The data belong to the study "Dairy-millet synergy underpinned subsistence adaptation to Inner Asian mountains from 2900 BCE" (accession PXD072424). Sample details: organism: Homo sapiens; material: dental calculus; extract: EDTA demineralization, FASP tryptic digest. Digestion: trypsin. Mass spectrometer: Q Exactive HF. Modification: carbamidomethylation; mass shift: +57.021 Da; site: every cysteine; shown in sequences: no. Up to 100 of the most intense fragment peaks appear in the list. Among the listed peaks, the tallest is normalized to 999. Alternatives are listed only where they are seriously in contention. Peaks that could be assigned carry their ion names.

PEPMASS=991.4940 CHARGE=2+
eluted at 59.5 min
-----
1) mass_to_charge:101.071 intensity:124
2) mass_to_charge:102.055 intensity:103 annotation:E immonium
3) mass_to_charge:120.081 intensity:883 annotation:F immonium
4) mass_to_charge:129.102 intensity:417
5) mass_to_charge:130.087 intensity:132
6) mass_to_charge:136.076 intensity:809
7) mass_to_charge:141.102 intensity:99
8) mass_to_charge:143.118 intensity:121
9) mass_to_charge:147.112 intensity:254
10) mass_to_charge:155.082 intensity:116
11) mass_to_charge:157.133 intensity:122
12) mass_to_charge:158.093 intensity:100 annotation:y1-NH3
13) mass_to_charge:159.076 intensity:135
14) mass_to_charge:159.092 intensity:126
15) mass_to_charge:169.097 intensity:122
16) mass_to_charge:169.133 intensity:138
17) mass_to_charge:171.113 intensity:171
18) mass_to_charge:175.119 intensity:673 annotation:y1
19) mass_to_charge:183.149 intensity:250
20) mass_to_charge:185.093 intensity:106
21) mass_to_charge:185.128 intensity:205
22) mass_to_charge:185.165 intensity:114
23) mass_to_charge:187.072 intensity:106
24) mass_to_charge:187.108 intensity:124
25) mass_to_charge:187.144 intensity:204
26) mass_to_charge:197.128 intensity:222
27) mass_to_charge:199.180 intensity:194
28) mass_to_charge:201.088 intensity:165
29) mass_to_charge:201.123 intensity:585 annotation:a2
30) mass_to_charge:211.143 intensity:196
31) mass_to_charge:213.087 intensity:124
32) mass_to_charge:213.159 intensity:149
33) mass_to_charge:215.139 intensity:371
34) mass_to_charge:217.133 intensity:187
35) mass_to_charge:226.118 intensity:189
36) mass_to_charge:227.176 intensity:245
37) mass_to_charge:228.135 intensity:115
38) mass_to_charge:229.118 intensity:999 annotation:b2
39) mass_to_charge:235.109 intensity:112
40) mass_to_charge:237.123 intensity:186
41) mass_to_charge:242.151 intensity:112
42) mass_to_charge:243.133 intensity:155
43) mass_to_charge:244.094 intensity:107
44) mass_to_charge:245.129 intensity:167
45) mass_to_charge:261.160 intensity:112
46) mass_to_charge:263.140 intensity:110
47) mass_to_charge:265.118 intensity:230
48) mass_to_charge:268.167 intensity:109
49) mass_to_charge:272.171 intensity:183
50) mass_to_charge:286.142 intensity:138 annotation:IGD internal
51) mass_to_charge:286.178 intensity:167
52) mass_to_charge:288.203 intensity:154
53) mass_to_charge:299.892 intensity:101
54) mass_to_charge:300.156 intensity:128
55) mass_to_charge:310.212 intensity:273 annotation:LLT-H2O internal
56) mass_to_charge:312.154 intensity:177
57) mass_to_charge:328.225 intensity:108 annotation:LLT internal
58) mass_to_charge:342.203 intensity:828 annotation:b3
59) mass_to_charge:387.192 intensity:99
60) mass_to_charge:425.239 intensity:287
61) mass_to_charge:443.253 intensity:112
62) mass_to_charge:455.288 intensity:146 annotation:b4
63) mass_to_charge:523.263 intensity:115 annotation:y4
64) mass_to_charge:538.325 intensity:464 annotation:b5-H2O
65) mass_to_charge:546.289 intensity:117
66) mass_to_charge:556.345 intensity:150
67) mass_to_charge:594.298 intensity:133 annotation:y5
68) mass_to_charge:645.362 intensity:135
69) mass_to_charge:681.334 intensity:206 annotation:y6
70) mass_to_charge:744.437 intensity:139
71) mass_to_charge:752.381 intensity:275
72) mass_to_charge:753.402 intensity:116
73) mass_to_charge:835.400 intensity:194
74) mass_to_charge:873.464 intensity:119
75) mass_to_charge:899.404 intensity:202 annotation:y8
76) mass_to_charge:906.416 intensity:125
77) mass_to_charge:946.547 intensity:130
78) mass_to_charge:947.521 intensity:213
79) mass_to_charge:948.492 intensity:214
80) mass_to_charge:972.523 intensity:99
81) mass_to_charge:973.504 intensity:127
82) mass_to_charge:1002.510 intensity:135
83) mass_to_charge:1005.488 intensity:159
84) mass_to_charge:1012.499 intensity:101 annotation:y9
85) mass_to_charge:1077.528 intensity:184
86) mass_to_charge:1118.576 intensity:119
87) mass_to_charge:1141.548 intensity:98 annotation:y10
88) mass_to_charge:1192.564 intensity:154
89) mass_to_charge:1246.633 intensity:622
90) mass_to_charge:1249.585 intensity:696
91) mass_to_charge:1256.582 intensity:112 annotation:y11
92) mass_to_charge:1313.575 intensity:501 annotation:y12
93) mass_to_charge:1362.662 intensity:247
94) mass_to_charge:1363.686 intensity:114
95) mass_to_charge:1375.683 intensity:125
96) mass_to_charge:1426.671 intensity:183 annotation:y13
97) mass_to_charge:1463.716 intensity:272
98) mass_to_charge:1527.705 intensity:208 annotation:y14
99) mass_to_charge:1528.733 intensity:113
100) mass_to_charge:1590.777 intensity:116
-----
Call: DILLTIGDEIMSSANSFR [99%]
Calculated mass: 1980.9826 Da
Bond coverage: 13 of 17
Order taken from the database: D1-I2, M11-S12, N15-F17